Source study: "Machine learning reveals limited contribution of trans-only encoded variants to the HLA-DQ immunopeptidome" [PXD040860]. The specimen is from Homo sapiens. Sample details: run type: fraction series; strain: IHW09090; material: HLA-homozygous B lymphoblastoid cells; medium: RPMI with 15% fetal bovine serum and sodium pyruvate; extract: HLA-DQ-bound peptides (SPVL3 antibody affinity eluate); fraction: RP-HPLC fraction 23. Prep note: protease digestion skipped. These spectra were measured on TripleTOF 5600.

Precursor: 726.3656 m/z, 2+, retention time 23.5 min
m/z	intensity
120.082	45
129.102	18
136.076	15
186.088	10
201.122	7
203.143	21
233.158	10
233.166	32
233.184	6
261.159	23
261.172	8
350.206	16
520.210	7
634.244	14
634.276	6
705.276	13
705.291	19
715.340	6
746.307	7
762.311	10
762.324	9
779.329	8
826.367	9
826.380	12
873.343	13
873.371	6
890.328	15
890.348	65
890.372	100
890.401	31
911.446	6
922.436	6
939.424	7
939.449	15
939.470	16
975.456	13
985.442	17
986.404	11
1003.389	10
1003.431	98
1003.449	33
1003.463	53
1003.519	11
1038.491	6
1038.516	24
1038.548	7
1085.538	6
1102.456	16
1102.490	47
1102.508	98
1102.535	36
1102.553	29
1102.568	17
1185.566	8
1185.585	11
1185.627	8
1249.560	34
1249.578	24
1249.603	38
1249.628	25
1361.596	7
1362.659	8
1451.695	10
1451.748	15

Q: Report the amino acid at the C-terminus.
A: Alanine, written A.

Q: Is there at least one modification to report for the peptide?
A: Yes, the peptide carries oxidation on M3.

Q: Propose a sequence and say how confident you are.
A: KEM(+15.99)DNAGQLVFLA
ID confidence: almost certain

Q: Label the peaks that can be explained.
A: 890.372: b8; 1102.508: b10; 120.082: immonium F; 1003.449: b9; 1249.578: b11; 1038.516: b10-CH4SO; 203.143: y2; 705.291: b6; 985.442: b9-H2O; 350.206: y3; 939.449: b9-CH4SO; 634.244: b5; 975.456: a9; 873.343: b8-NH3; 1185.585: b11-CH4SO; 762.311: b7; 826.367: b8-CH4SO; 1362.659: b12; 520.210: b4

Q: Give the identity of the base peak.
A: The ion b8 accounts for m/z 890.372: the first 8 residues (KEMDNAGQ), charge 1+.

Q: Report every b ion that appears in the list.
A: b4, b5, b6, b7, b8, b9, b10, b11 and b12.